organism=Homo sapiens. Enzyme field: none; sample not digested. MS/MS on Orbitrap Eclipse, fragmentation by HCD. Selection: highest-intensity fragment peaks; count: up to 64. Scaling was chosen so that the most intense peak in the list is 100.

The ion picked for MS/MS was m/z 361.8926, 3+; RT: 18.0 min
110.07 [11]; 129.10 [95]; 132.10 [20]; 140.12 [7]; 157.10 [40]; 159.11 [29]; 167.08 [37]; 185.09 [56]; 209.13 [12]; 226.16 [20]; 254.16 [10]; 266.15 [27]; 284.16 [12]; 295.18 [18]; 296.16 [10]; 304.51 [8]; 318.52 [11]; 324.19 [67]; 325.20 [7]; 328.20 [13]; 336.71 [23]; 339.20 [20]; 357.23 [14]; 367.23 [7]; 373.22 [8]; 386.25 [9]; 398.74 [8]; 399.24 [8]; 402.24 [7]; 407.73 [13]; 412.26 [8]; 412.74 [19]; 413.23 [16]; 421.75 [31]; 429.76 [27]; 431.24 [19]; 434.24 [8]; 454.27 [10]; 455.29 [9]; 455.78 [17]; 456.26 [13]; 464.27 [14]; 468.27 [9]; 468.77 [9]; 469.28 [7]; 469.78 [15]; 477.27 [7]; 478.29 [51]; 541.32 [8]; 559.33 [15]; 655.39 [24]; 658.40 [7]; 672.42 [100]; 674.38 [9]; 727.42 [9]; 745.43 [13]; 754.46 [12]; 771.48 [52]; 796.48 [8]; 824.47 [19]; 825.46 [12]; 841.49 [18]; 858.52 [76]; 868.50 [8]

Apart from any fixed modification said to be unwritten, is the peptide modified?
No, there is none to report.

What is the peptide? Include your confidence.
KPSVKGRAQL
Probability correct: 0.98

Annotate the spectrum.
132.10 [y1] | 672.42 [y6] | 336.71 [y6++] | 771.48 [y7] | 386.25 [y7++] | 858.52 [y8] | 429.76 [y8++] | 478.29 [y9++] | 226.16 [b2] | 157.10 [b3++] | 412.26 [b4] | 655.39 [y6-NH3] | 328.20 [y6-NH3++] | 754.46 [y7-NH3] | 841.49 [y8-NH3] | 469.28 [y9-H2O++] | 469.78 [y9-NH3++] | 209.13 [b2-NH3] | 295.18 [b3-H2O] | 296.16 [b3-NH3] | 167.08 [internal PS-H2O] | 185.09 [internal PS] | 266.15 [internal PSV-H2O] | 284.16 [internal PSV]

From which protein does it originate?
T-complex protein 1 subunit zeta (CCT6A, P40227), residues 426 to 435.

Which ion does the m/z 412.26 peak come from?
The peak at m/z 412.26 belongs to b4, i.e. the first 4 residues (KPSV), charge 1+.

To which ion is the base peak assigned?
m/z: 672.42 | Ion: y6 | Description: the last 6 residues (KGRAQL), charge 1+